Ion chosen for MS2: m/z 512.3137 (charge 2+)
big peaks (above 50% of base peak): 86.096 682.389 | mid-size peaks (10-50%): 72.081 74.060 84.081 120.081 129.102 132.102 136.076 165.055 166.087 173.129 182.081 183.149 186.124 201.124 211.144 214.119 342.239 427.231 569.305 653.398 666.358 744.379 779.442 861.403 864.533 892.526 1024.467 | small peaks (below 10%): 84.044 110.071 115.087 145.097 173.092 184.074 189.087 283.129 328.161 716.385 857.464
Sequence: LSRPDLPLL - fairly confident
Modifications: none | Calculated mass: 1022.6124 Da | Share of listed intensity explained: 47% | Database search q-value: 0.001 | Protein: Antigen peptide transporter 2 (TAP2, Q03519) | Residues: 144-152 | Observed mass: 1022.613 Da | Order taken from the database: L1-S2, R3-D5
Fragment assignments:
ion	m/z
imm(L/I)	86.096
y1	132.102
a2	173.129
LP-CO internal	183.149
b2	201.124
LP internal	211.144
y3	342.239
b5	569.305
b6	682.389
b7	779.442
a8	864.533
b8	892.526

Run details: Species listed for the study: Homo sapiens and Human immunodeficiency virus 1. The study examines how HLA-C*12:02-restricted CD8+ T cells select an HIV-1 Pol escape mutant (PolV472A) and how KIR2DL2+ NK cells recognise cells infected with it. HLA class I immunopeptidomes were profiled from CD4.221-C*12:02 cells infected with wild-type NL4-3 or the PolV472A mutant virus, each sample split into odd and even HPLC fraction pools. Recorded for this sample: strain: CD4.221-C*12:02; material: B lymphoblastoid cells; treatment: HIV-1 NL4-3 PolV472A infection; genotype: virus Pol V472A mutant; time: 3 days post infection; extract: HLA class I peptides (W6/32 immunoprecipitation); fraction: even fraction pool. Digestion enzyme: none used. Spectrometer: Q Exactive HF.